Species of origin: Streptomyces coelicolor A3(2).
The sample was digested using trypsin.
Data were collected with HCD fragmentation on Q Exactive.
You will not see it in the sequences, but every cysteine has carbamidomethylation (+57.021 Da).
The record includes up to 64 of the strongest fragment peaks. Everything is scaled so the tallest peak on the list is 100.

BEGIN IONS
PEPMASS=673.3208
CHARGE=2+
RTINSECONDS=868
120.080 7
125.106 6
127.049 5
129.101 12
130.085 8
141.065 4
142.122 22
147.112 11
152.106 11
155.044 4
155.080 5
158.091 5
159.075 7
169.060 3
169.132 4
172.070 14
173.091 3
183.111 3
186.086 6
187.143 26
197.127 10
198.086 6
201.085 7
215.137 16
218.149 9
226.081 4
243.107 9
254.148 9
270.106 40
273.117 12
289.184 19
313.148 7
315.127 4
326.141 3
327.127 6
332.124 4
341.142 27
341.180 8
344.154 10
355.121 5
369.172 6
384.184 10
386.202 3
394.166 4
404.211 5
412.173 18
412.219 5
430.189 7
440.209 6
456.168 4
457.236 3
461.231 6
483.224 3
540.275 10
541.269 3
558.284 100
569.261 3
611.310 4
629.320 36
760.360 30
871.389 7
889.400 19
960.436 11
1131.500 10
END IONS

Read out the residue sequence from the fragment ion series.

The precursor m/z of 673.3208 at charge 2+ translates to a neutral mass of 1344.627 Da.

For the y series, read from the C-terminus and start from water plus a proton (19.018):
y1 147.112: +128.094 = K
y2 218.149: +71.037 = A
y3 289.184: +71.035 = A
y4 404.211: +115.027 = D
y5 461.231: +57.020 = G
y6 558.284: +97.053 = P
y7 629.320: +71.036 = A
y8 760.360: +131.040 = M
y9 889.400: +129.040 = E
y10 960.436: +71.036 = A
y12 1131.500: +171.064 = a gap consistent with G + N
Taking the last y ion from MH+ leaves 214.13 = a gap consistent with L/I + T

Beginning at a proton (1.007), read the b ions from the N-terminus:
b2 215.137: +214.130 = a gap consistent with L/I + T
b4 386.202: +171.065 = a gap consistent with G + N
b5 457.236: +71.034 = A

What the steps support is [214.130 Da][171.065 Da]AEMAPGDAAK; they leave the rest open.

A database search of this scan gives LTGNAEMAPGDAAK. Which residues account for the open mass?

The gap of 214.130 is LT, calculated 214.132.
The gap of 171.065 is GN, calculated 171.064.
Whole peptide: calculated 1344.634 Da, measured 1344.627.

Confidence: near certain
Assigned peaks:
- 129.101: y1-H2O
- 130.085: y1-NH3
- 141.065: internal TG-H2O
- 147.112: y1
- 155.080: internal PG
- 158.091: internal NA-CO
- 159.075: internal TG
- 172.070: internal GN
- 173.091: internal AE-CO
- 186.086: internal NA
- 187.143: a2
- 197.127: b2-H2O
- 201.085: internal AE
- 215.137: b2
- 218.149: y2
- 243.107: internal GNA
- 254.148: b3-H2O
- 270.106: internal PGD
- 273.117: internal TGN
- 289.184: y3
- 315.127: internal NAE
- 332.124: internal AEM
- 341.142: internal APGD
- 344.154: internal TGNA
- 369.172: b4-NH3
- 386.202: b4
- 404.211: y4
- 440.209: b5-NH3
- 457.236: b5
- 461.231: y5
- 540.275: y6-H2O
- 558.284: y6
- 611.310: y7-H2O
- 629.320: y7
- 760.360: y8
- 871.389: y9-H2O
- 889.400: y9
- 960.436: y10
- 1131.500: y12